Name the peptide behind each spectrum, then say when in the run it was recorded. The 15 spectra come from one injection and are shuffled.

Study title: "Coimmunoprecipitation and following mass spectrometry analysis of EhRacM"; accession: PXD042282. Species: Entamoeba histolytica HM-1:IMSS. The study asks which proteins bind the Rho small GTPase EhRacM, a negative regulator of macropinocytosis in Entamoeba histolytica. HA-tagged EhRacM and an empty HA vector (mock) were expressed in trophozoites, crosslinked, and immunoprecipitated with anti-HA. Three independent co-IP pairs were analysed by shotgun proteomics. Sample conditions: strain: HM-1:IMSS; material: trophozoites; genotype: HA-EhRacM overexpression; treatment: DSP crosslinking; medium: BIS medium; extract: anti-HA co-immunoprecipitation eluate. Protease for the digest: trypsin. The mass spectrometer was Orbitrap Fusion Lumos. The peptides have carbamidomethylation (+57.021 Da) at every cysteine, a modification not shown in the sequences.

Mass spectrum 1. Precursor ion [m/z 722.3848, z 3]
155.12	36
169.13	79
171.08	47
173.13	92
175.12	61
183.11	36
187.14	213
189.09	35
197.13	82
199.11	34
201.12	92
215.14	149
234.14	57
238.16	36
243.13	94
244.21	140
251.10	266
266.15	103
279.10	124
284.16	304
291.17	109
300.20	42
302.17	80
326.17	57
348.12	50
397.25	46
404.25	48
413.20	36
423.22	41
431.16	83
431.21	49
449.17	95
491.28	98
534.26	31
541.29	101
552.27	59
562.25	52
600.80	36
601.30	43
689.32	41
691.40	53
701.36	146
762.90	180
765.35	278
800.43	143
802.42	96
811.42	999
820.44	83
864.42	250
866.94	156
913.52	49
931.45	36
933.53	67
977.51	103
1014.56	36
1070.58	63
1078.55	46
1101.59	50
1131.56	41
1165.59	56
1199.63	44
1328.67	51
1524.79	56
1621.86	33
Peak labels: 234.14 y2+ +SK; 291.17 y3+ +G; 404.25 y4+ +L; 491.28 y5+ +S; 691.40 y7+ +TV; 820.44 y8+ +E; 933.53 y9+ +I; 1070.58 y10+ +H; 1199.63 y11+ +E; 1328.67 y12+ +E; 1524.79 y14+ +PV; 762.90 y14++; 1621.86 y15+ +P; 811.42 y15++; 201.12 b2+ +LS; 302.17 b3+ +T; 866.94 y16-H2O++; 183.11 b2-H2O+; 284.16 b3-H2O+; 397.25 b4-H2O+; 173.13 a2+; 169.13 internal PV-CO; 171.08 internal ST-H2O; 187.14 internal TL-CO; 189.09 internal ST; 197.13 internal PV; 215.14 internal TL; 243.13 internal LE; 326.17 internal PVE; 423.22 internal EPPV; 431.21 internal STLE; 552.27 internal PPVEE; 689.32 internal PPVEEH
Suggested sequence: LSTLEPPVEEHIETVSLGSK, 99%
tR = 63.9 min

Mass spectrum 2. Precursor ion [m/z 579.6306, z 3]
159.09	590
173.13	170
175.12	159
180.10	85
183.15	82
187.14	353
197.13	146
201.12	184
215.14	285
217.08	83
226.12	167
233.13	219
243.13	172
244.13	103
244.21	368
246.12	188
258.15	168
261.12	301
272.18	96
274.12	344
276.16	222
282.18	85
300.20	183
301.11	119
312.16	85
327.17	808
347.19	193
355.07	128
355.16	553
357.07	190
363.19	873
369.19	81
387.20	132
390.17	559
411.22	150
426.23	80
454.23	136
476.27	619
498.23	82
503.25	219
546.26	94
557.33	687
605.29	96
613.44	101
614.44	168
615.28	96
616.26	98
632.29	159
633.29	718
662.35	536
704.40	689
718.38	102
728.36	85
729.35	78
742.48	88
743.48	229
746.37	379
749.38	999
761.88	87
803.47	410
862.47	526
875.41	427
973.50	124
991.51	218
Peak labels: 276.16 y2+ +EK; 363.19 y3+ +S; 476.27 y4+ +I; 662.35 y5+ +W; 749.38 y6+ +S; 862.47 y7+ +L; 991.51 y8+ +E; 244.13 b2+ +DK; 633.29 b5+ +PYE; 746.37 b6+ +I; 875.41 b7+ +E; 258.15 y2-H2O+; 973.50 y8-H2O+; 226.12 b2-H2O+; 615.28 b5-H2O+; 616.26 b5-NH3+; 728.36 b6-H2O+; 605.29 a5+; 718.38 a6+; 173.13 internal LS-CO; 201.12 internal LS; 215.14 internal EI-CO; 217.08 internal SE; 233.13 internal PY-CO; 243.13 internal EI; 246.12 internal SW-CO; 261.12 internal PY; 274.12 internal SW; 369.19 internal LSW-H2O; 387.20 internal LSW; 390.17 internal PYE; 503.25 internal PYEI; 632.29 internal PYEIE; 159.09 Imm-W
Suggested sequence: DKPYEIELSWISEK, 99%
tR = 72.5 min

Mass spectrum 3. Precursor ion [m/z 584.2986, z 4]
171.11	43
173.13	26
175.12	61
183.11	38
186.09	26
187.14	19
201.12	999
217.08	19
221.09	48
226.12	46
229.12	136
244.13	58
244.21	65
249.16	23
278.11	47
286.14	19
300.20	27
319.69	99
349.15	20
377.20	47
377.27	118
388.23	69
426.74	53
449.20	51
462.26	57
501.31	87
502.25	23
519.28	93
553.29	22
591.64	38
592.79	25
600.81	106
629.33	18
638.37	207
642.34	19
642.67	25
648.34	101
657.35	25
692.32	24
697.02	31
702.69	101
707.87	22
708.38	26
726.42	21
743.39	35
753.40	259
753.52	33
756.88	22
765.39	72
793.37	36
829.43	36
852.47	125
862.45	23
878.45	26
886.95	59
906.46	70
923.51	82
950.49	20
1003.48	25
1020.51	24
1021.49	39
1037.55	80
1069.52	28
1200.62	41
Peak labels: 175.12 y1+ +R; 388.23 y3+ +NV; 501.31 y4+ +I; 638.37 y5+ +H; 319.69 y5++; 753.40 y6+ +D; 377.20 y6++; 852.47 y7+ +V; 426.74 y7++; 923.51 y8+ +A; 462.26 y8++; 1037.55 y9+ +N; 519.28 y9++; 1200.62 y10+ +Y; 600.81 y10++; 657.35 y11++ +L; 707.87 y12++ +T; 765.39 y13++ +D; 829.43 y14++ +K; 553.29 y14+++; 886.95 y15++ +D; 591.64 y15+++; 629.33 y16+++ +I; 648.34 y17+++ +G; 702.69 y18+++ +Y; 229.12 b2+ +DI; 449.20 b4+ +YG; 1021.49 b9+; 756.88 y13-NH3++; 1003.48 b9-H2O+; 201.12 a2+; 171.11 internal GI; 186.09 internal NA; 217.08 internal DT; 221.09 internal YG; 244.13 internal DK; 278.11 internal YN; 286.14 internal GID; 349.15 internal YNA; 708.38 y12++ M+1
Suggested sequence: DIYGIDKDTLYNAVDHINVR, 99%
tR = 72.8 min

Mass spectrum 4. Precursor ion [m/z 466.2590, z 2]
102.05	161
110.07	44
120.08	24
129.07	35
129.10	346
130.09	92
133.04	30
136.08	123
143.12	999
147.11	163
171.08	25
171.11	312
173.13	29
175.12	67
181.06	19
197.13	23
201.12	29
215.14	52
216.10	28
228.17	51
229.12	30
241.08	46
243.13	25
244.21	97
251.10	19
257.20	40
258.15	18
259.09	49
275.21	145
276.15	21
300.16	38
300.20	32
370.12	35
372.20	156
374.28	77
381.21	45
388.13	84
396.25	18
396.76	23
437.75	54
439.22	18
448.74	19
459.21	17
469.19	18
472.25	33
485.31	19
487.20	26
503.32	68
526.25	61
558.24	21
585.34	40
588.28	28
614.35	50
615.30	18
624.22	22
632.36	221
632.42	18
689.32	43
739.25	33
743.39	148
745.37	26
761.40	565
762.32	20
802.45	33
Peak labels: 147.11 y1+ +K; 275.21 y2+ +K; 374.28 y3+ +V; 503.32 y4+ +E; 632.36 y5+ +E; 761.40 y6+ +E; 381.21 y6++; 437.75 y7++ +L; 171.11 b2+ +GL; 300.16 b3+ +E; 558.24 b5+ +EE; 129.10 y1-H2O+; 130.09 y1-NH3+; 257.20 y2-H2O+; 485.31 y4-H2O+; 614.35 y5-H2O+; 743.39 y6-H2O+; 372.20 y6-H2O++; 143.12 a2+; 201.12 internal EV-CO; 215.14 internal LE-CO; 228.17 internal VK; 229.12 internal EV; 241.08 internal EE-H2O; 243.13 internal LE; 259.09 internal EE; 370.12 internal EEE-H2O; 388.13 internal EEE; 487.20 internal EEEV; 102.05 Imm-E
Suggested sequence: GLEEEVKK, 99%
tR = 26.1 min

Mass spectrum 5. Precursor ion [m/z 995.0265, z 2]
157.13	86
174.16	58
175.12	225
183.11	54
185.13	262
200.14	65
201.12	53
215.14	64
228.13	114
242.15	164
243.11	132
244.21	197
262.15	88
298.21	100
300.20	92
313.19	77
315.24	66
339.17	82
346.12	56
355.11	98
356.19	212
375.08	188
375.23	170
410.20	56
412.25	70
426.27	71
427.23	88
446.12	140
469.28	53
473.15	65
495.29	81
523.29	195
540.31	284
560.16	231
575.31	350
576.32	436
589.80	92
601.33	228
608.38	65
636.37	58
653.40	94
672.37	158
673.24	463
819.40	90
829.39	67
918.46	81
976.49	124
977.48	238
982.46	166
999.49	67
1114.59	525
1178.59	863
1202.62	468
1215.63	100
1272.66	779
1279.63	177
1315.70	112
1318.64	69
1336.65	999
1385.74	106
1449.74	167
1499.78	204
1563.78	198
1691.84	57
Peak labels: 175.12 y1+ +R; 262.15 y2+ +S; 375.23 y3+ +I; 601.33 y5+ +PE; 672.37 y6+ +A; 819.40 y7+ +M[Oxidation]; 982.46 y8+ +Y; 1178.59 y10+ +PV; 589.80 y10++; 1279.63 y11+ +T; 1336.65 y12+ +G; 1449.74 y13+ +I; 1563.78 y14+ +N; 1691.84 y15+ +Q; 185.13 b2+ +IA; 298.21 b3+ +L; 426.27 b4+ +Q; 540.31 b5+ +N; 653.40 b6+ +I; 918.46 y8-CH4SO+; 1114.59 y10-CH4SO+; 1215.63 y11-CH4SO+; 1272.66 y12-CH4SO+; 1318.64 y12-H2O+; 1385.74 y13-CH4SO+; 1499.78 y14-CH4SO+; 523.29 b5-NH3+; 636.37 b6-NH3+; 157.13 a2+; 183.11 internal IS-H2O; 200.14 internal NI-CO; 201.12 internal IS; 228.13 internal NI; 242.15 internal LQ; 243.11 internal QN; 313.19 internal ALQ; 356.19 internal LQN; 427.23 internal ALQN; 469.28 internal LQNI
Suggested sequence: IALQNIGTPVYM[Oxidation]APEISR, 99%
tR = 67.6 min

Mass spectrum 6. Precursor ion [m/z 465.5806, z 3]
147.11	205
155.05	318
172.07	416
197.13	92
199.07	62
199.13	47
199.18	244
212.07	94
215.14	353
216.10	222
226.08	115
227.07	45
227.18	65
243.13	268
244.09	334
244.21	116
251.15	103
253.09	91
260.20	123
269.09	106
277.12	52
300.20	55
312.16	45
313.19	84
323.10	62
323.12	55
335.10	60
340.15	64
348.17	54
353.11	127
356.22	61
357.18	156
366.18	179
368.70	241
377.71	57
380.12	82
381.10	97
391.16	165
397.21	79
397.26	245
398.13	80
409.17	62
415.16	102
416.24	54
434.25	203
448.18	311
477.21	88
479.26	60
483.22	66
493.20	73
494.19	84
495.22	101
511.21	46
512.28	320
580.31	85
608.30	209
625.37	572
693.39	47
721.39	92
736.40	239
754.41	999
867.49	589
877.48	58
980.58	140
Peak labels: 147.11 y1+ +K; 260.20 y2+ +L; 397.26 y3+ +H; 199.13 y3++; 512.28 y4+ +D; 625.37 y5+ +L; 313.19 y5++; 754.41 y6+ +E; 377.71 y6++; 867.49 y7+ +I; 434.25 y7++; 980.58 y8+ +I; 172.07 b2+ +GN; 415.16 b4+ +NE; 736.40 y6-H2O+; 368.70 y6-H2O++; 155.05 b2-NH3+; 269.09 b3-NH3+; 398.13 b4-NH3+; 511.21 b5-NH3+; 199.18 internal II-CO; 215.14 internal EI-CO; 216.10 internal NE-CO; 226.08 internal NE-H2O; 227.18 internal II; 243.13 internal EI; 244.09 internal NE; 251.15 internal HL; 253.09 internal DH; 356.22 internal EII; 357.18 internal NEI; 366.18 internal LDH; 479.26 internal LDHL; 495.22 internal ELDH
Suggested sequence: GNNEIIELDHLK, 99%
tR = 56.8 min

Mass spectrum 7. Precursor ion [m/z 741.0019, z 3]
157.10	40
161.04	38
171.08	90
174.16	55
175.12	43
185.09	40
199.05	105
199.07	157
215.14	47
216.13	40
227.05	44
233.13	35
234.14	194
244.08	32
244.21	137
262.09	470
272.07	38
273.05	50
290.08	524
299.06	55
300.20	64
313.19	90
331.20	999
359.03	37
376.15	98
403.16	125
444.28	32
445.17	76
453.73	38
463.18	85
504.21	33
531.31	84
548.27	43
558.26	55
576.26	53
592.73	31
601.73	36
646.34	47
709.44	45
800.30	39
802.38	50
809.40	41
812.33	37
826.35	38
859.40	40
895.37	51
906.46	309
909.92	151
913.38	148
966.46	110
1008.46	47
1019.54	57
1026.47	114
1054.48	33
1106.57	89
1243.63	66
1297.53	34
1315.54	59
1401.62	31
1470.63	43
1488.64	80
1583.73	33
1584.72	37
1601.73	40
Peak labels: 234.14 y2+ +SK; 331.20 y3+ +P; 444.28 y4+ +I; 531.31 y5+ +S; 646.34 y6+ +D; 809.40 y7+ +Y; 906.46 y8+ +P; 453.73 y8++; 1019.54 y9+ +L; 1106.57 y10+ +S; 1243.63 y11+ +H; 802.38 y14++ +CAE; 859.40 y15++ +N; 909.92 y16++ +T; 966.46 y17++ +L; 290.08 b2+ +CE; 403.16 b3+ +L; 504.21 b4+ +T; 601.73 b10++; 1315.54 b11+ +L; 216.13 y2-H2O+; 313.19 y3-H2O+; 157.10 y3-H2O++; 272.07 b2-H2O+; 592.73 b10-H2O++; 1297.53 b11-H2O+; 262.09 a2+; 185.09 internal PS; 215.14 internal LT; 376.15 internal PYD; 463.18 internal PYDS; 576.26 internal PYDSI
Suggested sequence: CELTNCAEHSLPYDSIPSK, 99%
tR = 55.9 min

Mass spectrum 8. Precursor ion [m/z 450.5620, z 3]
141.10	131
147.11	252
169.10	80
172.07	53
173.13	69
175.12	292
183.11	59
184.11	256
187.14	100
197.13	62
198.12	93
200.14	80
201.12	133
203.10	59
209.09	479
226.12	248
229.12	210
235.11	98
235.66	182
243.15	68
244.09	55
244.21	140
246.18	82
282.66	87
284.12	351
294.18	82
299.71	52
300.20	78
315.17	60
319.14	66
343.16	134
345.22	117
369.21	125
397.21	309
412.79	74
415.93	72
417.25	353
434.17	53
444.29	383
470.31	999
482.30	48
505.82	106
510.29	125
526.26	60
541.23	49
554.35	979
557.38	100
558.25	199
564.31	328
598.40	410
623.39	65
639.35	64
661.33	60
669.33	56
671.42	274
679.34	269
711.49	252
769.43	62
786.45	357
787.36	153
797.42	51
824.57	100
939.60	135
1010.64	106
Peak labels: 147.11 y1+ +K; 246.18 y2+ +V; 417.25 y4+ +GN; 564.31 y5+ +F; 282.66 y5++; 679.34 y6+ +D; 244.09 b2+ +NE; 558.25 b5+ +KGE; 661.33 y6-H2O+; 541.23 b5-NH3+
Suggested sequence: NEKGEIDFGNVK, 99%
Apparently also in the isolation window: NKPADLIKPVVR [z=3] - 175.12 y1+; 243.15 b2+; 470.31 y4+; 526.26 b5+; 598.40 y5+; 639.35 b6+; 711.49 y6+; 824.57 y7+; 939.60 y8+; 1010.64 y9+
tR = 42.3 min

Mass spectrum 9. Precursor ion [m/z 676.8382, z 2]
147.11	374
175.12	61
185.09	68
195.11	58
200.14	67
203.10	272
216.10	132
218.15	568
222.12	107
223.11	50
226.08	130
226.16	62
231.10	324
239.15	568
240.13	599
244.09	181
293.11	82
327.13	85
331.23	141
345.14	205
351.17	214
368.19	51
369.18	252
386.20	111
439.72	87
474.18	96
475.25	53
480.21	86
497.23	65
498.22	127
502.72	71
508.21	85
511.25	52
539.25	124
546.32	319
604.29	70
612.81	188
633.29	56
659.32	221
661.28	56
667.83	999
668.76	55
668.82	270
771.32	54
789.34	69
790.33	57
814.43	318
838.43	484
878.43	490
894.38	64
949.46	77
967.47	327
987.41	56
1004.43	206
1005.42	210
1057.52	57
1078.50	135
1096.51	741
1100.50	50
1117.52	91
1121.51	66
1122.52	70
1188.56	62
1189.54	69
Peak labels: 147.11 y1+ +K; 218.15 y2+ +A; 331.23 y3+ +I; 546.32 y5+ +SQ; 838.43 y7+ +YE; 967.47 y8+ +E; 1096.51 y9+ +E; 612.81 y10++ +K; 386.20 b3+ +QKE; 894.38 b7+; 200.14 y2-H2O+; 949.46 y8-H2O+; 1078.50 y9-H2O+; 604.29 y10-NH3++; 239.15 b2-H2O+; 240.13 b2-NH3+; 368.19 b3-H2O+; 369.18 b3-NH3+; 497.23 b4-H2O+; 498.22 b4-NH3+; 661.28 b5-NH3+; 789.34 b6-H2O+; 790.33 b6-NH3+; 1004.43 b8-H2O+; 1005.42 b8-NH3+; 502.72 b8-H2O++; 1117.52 b9-H2O+; 1188.56 b10-H2O+; 1189.54 b10-NH3+; 667.83 prec-H2O++; 216.10 internal SQ; 293.11 internal EY; 508.21 internal YESQ
Suggested sequence: QKEEYESQIAK, 99%
Apparently also in the isolation window: TENEPIEASM[Oxidation]SK [z=2] - 231.10 b2+; 345.14 b3+; 474.18 b4+; 539.25 y5+; 878.43 y8+
tR = 27.6 min

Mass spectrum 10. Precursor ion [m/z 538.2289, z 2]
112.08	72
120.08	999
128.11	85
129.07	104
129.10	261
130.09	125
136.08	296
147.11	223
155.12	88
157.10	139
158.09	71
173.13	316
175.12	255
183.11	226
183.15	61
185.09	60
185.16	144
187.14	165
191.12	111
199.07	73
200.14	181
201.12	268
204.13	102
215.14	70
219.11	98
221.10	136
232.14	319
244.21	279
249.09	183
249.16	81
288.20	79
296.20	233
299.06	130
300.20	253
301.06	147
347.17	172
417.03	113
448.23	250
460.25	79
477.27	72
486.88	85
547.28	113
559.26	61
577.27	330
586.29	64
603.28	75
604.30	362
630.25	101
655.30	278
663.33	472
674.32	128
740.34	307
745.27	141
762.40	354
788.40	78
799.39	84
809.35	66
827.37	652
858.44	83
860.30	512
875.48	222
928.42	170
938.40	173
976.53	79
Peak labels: 175.12 y1+ +R; 448.23 y3+ +SW; 577.27 y4+ +E; 740.34 y5+ +Y; 827.37 y6+ +S; 928.42 y7+ +T; 249.09 b2+ +M[Oxidation]T; 158.09 y1-NH3+; 559.26 y4-H2O+; 809.35 y6-H2O+; 185.09 b2-CH4SO+; 221.10 a2+; 136.08 Imm-Y
Suggested sequence: M[Oxidation]TSYESWR, 99%
tR = 41.7 min

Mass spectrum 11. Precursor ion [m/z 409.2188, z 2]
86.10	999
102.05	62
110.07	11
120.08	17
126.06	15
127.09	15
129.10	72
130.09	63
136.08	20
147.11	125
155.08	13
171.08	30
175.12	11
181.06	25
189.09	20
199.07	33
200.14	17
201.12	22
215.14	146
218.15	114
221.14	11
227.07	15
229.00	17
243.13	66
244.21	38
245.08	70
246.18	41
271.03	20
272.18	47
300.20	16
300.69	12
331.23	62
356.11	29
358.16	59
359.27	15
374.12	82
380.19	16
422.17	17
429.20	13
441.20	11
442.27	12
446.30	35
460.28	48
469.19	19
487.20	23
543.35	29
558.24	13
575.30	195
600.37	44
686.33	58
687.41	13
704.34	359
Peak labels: 147.11 y1+ +K; 218.15 y2+ +A; 331.23 y3+ +L; 460.28 y4+ +E; 575.30 y5+ +D; 704.34 y6+ +E; 243.13 b2+ +IE; 358.16 b3+ +D; 487.20 b4+ +E; 129.10 y1-H2O+; 130.09 y1-NH3+; 200.14 y2-H2O+; 201.12 y2-NH3+; 442.27 y4-H2O+; 686.33 y6-H2O+; 469.19 b4-H2O+; 215.14 a2+; 227.07 internal ED-H2O; 245.08 internal ED; 356.11 internal EDE-H2O; 374.12 internal EDE; 429.20 internal DELA; 86.10 Imm-L/I; 102.05 Imm-E
Suggested sequence: IEDELAK, 99%
tR = 30.7 min

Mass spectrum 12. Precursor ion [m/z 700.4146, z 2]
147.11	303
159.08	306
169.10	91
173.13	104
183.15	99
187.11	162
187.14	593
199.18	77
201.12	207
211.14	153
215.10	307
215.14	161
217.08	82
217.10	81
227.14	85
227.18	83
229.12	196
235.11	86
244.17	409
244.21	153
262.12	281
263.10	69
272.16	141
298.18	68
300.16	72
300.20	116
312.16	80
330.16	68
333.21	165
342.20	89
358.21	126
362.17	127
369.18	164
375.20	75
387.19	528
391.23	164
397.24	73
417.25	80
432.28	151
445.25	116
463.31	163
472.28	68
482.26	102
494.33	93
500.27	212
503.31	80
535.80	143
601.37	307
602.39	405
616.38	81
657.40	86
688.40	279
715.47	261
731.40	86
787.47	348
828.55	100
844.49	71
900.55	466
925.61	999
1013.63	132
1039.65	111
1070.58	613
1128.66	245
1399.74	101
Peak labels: 147.11 y1+ +K; 244.17 y2+ +P; 391.23 y3+ +F; 601.37 y5+ +PL; 688.40 y6+ +S; 787.47 y7+ +V; 900.55 y8+ +I; 1013.63 y9+ +I; 1128.66 y10+ +D; 159.08 b2+ +SA; 272.16 b3+ +I; 387.19 b4+ +D; 500.27 b5+ +I; 227.14 y2-NH3+; 369.18 b4-H2O+; 482.26 b5-H2O+; 472.28 a5+; 298.18 internal SPL; 300.16 internal AID; 342.20 internal IDI; 358.21 internal PLF; 397.24 internal IVSP; 445.25 internal SPLF
Suggested sequence: SAIDIIVSPLFPK, 99%
Apparently also in the isolation window: TLGGFLLSEIPEIDKAEIR [z=3] - 215.14 b2+; 616.38 y5+; 731.40 y6+; 844.49 y7+; 1070.58 y9+; 1399.74 y12+
tR = 84.7 min

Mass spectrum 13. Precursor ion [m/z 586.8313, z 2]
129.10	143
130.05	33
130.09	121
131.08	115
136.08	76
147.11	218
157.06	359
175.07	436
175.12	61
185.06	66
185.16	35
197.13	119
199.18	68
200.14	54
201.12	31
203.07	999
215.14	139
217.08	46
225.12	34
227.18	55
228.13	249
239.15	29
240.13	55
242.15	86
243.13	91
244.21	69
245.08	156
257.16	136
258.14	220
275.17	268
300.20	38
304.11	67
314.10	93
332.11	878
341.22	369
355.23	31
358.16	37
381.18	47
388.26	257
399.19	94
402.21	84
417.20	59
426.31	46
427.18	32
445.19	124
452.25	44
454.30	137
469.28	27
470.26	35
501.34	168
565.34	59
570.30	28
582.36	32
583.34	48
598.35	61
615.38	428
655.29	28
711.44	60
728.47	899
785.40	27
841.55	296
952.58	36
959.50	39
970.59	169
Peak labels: 147.11 y1+ +K; 275.17 y2+ +Q; 388.26 y3+ +L; 501.34 y4+ +L; 615.38 y5+ +N; 728.47 y6+ +L; 841.55 y7+ +I; 970.59 y8+ +E; 203.07 b2+ +SD; 332.11 b3+ +E; 445.19 b4+ +I; 785.40 b7+ +LNL; 129.10 y1-H2O+; 130.09 y1-NH3+; 257.16 y2-H2O+; 258.14 y2-NH3+; 598.35 y5-NH3+; 711.44 y6-NH3+; 952.58 y8-H2O+; 185.06 b2-H2O+; 314.10 b3-H2O+; 427.18 b4-H2O+; 655.29 b6-NH3+; 175.07 a2+; 304.11 a3+; 417.20 a4+; 199.18 internal IL-CO; 200.14 internal LN-CO; 215.14 internal EI-CO; 217.08 internal DE-CO; 225.12 internal EI-H2O; 227.18 internal IL; 228.13 internal LN; 242.15 internal LQ; 243.13 internal EI; 245.08 internal DE; 341.22 internal ILN; 355.23 internal LLQ; 358.16 internal DEI; 454.30 internal ILNL; 469.28 internal NLLQ; 470.26 internal EILN
Suggested sequence: SDEILNLLQK, 99%
tR = 70.8 min

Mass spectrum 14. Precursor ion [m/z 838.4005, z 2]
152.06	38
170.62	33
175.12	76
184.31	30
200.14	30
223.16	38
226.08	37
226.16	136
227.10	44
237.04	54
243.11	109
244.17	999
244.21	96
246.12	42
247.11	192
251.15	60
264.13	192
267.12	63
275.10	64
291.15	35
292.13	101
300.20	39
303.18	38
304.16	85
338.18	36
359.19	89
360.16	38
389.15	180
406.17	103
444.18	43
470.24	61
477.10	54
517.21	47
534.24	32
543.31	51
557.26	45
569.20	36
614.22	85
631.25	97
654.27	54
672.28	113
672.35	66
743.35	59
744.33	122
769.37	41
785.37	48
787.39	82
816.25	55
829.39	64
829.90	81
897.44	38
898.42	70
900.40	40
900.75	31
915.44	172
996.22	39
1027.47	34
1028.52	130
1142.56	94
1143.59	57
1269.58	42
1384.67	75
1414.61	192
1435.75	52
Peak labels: 244.17 y2+ +PK; 359.19 y3+ +D; 543.31 y5+ +AL; 672.35 y6+ +E; 787.39 y7+ +D; 915.44 y8+ +Q; 1028.52 y9+ +I; 1142.56 y10+ +N; 1384.67 y12+ +NQ; 292.13 b2+ +QY; 406.17 b3+ +N; 534.24 b4+ +Q; 226.16 y2-H2O+; 769.37 y7-H2O+; 897.44 y8-H2O+; 898.42 y8-NH3+; 275.10 b2-NH3+; 389.15 b3-NH3+; 517.21 b4-NH3+; 631.25 b5-NH3+; 743.35 b6-H2O+; 744.33 b6-NH3+; 1414.61 b12-H2O+; 264.13 a2+; 829.39 prec-H2O++; 829.90 prec-NH3++; 243.11 internal NQ; 444.18 internal QDEA; 470.24 internal NQNI
Suggested sequence: QYNQNIQDEALDPK, 99%
tR = 46.5 min

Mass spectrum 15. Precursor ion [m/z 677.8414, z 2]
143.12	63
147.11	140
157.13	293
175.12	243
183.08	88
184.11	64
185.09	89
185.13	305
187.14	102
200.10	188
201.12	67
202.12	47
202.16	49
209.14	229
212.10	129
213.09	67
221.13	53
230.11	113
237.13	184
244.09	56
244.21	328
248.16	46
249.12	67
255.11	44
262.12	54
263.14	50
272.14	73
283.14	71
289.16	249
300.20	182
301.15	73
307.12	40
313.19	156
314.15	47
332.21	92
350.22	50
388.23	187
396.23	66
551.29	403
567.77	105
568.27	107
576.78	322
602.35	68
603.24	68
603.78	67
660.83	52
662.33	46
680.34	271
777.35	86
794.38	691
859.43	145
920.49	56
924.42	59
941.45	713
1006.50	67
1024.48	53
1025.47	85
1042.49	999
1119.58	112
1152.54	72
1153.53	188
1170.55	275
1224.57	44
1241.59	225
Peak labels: 175.12 y1+ +R; 289.16 y2+ +N; 388.23 y3+ +V; 551.29 y4+ +Y; 680.34 y5+ +E; 794.38 y6+ +N; 941.45 y7+ +F; 1042.49 y8+ +T; 1170.55 y9+ +Q; 1241.59 y10+ +A; 185.13 b2+ +IA; 313.19 b3+ +Q; 272.14 y2-NH3+; 662.33 y5-H2O+; 777.35 y6-NH3+; 924.42 y7-NH3+; 1024.48 y8-H2O+; 1025.47 y8-NH3+; 1152.54 y9-H2O+; 1153.53 y9-NH3+; 576.78 y9-H2O++; 1224.57 y10-NH3+; 396.23 b4-H2O+; 157.13 a2+; 200.10 internal AQ; 202.12 internal QT-CO; 212.10 internal QT-H2O; 221.13 internal TF-CO; 230.11 internal QT; 244.09 internal NE; 249.12 internal TF; 262.12 internal FN; 263.14 internal YV; 283.14 internal AQT-H2O; 301.15 internal AQT
Suggested sequence: IAQTFNEYVNR, 99%
Apparently also in the isolation window: HVIFPCPTGVTK [z=2] - 147.11 y1+; 237.13 b2+; 248.16 y2+; 350.22 b3+; 602.35 y6+; 859.43 y8+; 1006.50 y9+; 1119.58 y10+
tR = 50.3 min